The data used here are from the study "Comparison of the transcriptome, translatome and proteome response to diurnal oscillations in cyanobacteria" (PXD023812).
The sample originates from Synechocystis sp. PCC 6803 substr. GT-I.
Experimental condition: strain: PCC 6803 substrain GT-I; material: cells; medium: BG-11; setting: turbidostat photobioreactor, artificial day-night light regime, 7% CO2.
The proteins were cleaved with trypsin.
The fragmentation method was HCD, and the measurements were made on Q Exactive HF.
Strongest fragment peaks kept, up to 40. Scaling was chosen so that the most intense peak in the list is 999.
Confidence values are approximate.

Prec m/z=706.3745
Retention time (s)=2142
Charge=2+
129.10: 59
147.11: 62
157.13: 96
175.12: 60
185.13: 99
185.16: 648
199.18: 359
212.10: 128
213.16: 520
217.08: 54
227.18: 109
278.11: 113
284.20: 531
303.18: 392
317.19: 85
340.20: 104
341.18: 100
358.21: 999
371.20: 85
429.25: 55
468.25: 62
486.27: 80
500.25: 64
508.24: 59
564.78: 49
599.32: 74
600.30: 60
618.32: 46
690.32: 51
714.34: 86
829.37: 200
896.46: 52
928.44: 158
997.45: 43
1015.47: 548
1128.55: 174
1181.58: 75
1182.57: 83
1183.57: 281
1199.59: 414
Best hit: VIALSVDDVESHK
Chance of being right: 99%
Other contenders: -
PTMs: none
Calculated monoisotopic mass: 1410.7355 Da
Precursor error: -0.7 ppm
Matched intensity: 58%
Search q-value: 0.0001
Measured neutral mass: 1410.734 Da
Order not fixed by the main ion series: V1-I2, S11-H12
Peaks accounted for:
y(1)-H2O 129.10
y(1) 147.11
int. IA-CO 157.13
int. IA 185.13
a(2) 185.16
b(2) 213.16
int. ES 217.08
b(3) 284.20
y(3) 371.20
y(4) 500.25
y(9)++ 508.24
y(10)++ 564.78
y(5) 599.32
y(11)++ 600.30
y(6) 714.34
y(7) 829.37
y(8) 928.44
y(9)-H2O 997.45
y(9) 1015.47
y(10) 1128.55
y(11)-H2O 1181.58
y(11)-NH3 1182.57
y(11) 1199.59